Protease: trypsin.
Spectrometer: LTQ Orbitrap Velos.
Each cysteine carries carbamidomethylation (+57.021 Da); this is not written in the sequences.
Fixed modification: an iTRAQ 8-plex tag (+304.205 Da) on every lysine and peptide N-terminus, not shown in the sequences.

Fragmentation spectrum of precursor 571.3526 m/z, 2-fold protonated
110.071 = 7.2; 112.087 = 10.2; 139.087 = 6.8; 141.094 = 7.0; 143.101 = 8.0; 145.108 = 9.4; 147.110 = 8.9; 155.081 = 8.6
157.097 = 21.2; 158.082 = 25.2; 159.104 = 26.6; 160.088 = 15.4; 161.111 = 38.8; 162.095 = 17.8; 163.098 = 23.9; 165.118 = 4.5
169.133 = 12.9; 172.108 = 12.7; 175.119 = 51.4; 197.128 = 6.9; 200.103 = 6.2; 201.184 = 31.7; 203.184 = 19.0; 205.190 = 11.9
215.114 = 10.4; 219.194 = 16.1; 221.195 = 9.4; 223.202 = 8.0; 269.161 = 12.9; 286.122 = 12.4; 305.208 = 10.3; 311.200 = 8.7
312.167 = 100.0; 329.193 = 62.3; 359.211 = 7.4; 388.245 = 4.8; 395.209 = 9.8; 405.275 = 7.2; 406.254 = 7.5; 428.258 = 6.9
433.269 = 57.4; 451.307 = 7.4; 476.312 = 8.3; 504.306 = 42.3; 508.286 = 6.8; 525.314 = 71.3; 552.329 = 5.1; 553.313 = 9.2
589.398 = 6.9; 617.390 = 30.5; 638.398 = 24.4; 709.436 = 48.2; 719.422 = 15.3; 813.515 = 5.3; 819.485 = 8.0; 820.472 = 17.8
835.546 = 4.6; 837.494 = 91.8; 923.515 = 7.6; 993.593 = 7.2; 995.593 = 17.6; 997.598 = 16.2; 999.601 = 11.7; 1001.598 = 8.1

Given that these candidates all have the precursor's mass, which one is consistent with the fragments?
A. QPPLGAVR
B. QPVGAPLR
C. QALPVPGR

(C)

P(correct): 99%
Matched peaks: 112.09 R-NH3 immonium, 155.08 int(PG), 169.13 int(PV-CO), 175.12 y1, 197.13 int(PV), 215.11 y2-NH3, 312.17 y3-NH3, 329.19 y3, 405.28 a1, 428.26 y4, 433.27 b1, 476.31 a2, 504.31 b2, 508.29 y5-NH3, 525.31 y5, 589.40 a3, 617.39 b3, 638.40 y6, 709.44 y7, 813.52 b5